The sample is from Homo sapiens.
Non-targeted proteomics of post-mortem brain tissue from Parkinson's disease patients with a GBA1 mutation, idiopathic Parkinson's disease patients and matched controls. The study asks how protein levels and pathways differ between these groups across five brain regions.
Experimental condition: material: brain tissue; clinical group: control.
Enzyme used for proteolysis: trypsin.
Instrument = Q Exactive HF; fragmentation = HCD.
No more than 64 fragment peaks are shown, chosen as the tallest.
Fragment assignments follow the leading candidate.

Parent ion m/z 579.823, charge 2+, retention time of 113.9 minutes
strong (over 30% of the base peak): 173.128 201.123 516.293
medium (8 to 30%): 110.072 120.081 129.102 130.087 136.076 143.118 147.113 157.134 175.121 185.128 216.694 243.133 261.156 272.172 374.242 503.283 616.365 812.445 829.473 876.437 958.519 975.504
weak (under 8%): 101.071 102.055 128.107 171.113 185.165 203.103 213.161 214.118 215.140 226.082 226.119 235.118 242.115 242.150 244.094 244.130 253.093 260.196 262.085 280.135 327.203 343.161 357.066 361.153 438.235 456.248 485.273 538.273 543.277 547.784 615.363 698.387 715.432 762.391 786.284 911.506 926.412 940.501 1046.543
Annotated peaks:
E immonium 102.06
y1-H2O 129.10
y1-NH3 130.09
y1 147.11
a2 173.13
int(VL-CO) 185.17
b2 201.12
int(VL) 213.16
int(NV) 214.12
int(LE-CO) 215.14
int(EN-H2O) 226.08
int(LE) 243.13
int(EN) 244.09
y2-NH3 244.13
y2 261.16
int(NVL) 327.20
int(ENV) 343.16
y3 374.24
int(LENV) 456.25
y4-H2O 485.27
y4 503.28
b5 543.28
y5 616.37
y6 715.43
y7-NH3 812.45
y7 829.47
y8-H2O 940.50
y8 958.52
Matches: {"SLENVLEINK": 0.99}
PTMs: none
Molecular formula: C50H87N13O18
Calculated mass: 1157.6292 Da
Intensity explained: 55%
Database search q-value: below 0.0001
Source protein: Disks large homolog 4 (DLG4, P78352)
Protein's organism: Homo sapiens
Stretches of unproven order: S1-L2